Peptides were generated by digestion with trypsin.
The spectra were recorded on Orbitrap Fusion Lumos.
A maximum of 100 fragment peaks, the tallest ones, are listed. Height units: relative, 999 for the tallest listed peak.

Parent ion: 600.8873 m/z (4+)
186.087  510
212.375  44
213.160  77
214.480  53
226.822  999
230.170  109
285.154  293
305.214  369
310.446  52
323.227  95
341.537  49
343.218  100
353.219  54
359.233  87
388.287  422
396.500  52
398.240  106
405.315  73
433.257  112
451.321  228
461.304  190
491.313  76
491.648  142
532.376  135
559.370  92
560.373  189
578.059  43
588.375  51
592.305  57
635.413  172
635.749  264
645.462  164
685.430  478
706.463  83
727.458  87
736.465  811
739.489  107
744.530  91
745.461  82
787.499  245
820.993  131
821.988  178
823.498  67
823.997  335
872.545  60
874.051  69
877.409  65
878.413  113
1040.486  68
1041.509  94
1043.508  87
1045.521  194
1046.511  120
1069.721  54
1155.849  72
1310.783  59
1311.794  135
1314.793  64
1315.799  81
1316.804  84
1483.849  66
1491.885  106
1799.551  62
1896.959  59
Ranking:
* GQVLVK(tmtpro)PGTVK(tmtpro)PHK(tmtpro): 99%
PTMs: a TMTpro tag on K6, a TMTpro tag on K11 and a TMTpro tag on K14; Explained intensity: 42%; Backbone bonds with an ion: 9 of 13; Species: Bdellovibrio bacteriovorus; Precursor neutral mass: 2399.520 Da; Residues the ladder does not order: G1-Q2, P7-V10
Peak identities:
| m/z | ion |
|---|---|
| 186.087 | b2 |
| 285.154 | b3 |
| 305.214 | tag ion |
| 343.218 | y3(2+) |
| 398.240 | b4 |
| 451.321 | y1 |
| 491.313 | y8(3+) |
| 559.370 | y4(2+) |
| 588.375 | y2 |
| 635.413 | y9(3+) |
| 635.749 | y9(3+) iso1 |
| 645.462 | internal LVK(tmtpro) |
| 685.430 | y3 |
| 727.458 | y8-18(2+) |
| 736.465 | y8(2+) |
| 744.530 | internal VLVK(tmtpro) |
| 787.499 | internal PGTVK(tmtpro) |